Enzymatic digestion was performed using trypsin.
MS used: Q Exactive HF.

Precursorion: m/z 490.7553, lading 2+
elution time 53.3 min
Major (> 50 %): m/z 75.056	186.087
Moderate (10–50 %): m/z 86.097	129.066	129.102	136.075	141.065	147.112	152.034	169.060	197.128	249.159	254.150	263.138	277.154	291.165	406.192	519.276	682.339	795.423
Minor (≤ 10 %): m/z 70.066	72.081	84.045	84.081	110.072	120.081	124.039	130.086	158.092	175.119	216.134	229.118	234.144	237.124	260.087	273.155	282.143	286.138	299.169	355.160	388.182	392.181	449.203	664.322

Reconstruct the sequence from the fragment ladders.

Precursor m/z 490.7553, charge 2+, neutral mass 979.496 Da.

Reading from the C-terminal end, the y series starts at water plus a proton (19.018):
y1 147.112: +128.094 = K
y2 234.144: +87.032 = S
y3 291.165: +57.021 = G
y4 406.192: +115.027 = D
y5 519.276: +113.084 = L/I
y6 682.339: +163.063 = Y
y7 795.423: +113.084 = L/I
Remainder from the last y ion to MH+: 185.08 = possibly A + N, or G + Q

b ladder, starting at 1.007 for a proton, read from the N-terminus:
b2 186.087: +185.080 = possibly A + N, or G + Q
b3 299.169: +113.082 = L/I

Sequence with mass gaps: [185.080 Da]LYLDGSK. Any L could be I.

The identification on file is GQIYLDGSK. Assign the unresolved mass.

- GQ: calculated 185.080, observed 185.080
Peptide mass: 979.497 Da (calculated).

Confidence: confident, 99%
Ions assigned: {"b2": 186.09, "b2-17": 169.06, "y3": 291.17, "y6": 682.34, "y4": 406.19, "imm. Y": 136.08, "imm. L/I": 86.10, "y5": 519.28, "y7": 795.42, "internal-IY-28": 249.16, "y1-18": 129.10, "y1": 147.11, "internal-IY": 277.15, "y2": 234.14, "imm. Q-17": 84.05, "imm. K-17": 84.08, "b3": 299.17, "a2": 158.09, "y4-18": 388.18, "y1-17": 130.09, "internal-YLD": 392.18, "y3-18": 273.16, "y6-18": 664.32, "b3-17": 282.14, "y2-18": 216.13, "internal-DGS": 260.09, "internal-YLDG": 449.20, "internal-LD": 229.12, "internal-LDG": 286.14}